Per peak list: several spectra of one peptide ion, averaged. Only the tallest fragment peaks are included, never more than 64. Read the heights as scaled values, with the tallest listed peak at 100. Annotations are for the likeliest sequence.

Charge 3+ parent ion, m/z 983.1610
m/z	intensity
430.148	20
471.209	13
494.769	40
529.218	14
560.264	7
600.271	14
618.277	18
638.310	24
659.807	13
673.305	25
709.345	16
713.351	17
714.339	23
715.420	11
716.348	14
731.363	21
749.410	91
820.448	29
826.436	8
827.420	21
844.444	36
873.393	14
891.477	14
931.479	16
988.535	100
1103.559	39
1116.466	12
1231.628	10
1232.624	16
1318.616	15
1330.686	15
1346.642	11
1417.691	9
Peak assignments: 749.410 y7 | 820.448 y8 | 891.477 y9 | 494.769 y10^2 | 1103.559 y11 | 1231.628 y13 | 1346.642 y14 | 1417.691 y15 | 709.345 y15^2 | 471.209 b5 | 618.277 b6 | 731.363 b7 | 844.444 b8 | 931.479 b9 | 1318.616 b14 | 600.271 b6-H2O | 713.351 b7-H2O | 714.339 b7-NH3 | 826.436 b8-H2O | 827.420 b8-NH3 | 1232.624 y13 iso1
Match: EVGNAFLLSGGSEGIVADGADPAAPASSFIK (confident)
Calculated monoisotopic mass: 2946.4611 Da; Explained intensity: 64%; Order not fixed by the main ion series: E1-A5, G10-G14, I15-V16, G19-A20, P25-K31

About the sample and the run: In terms of species, the sample is from Zea mays. Fragmentation was carried out by CID.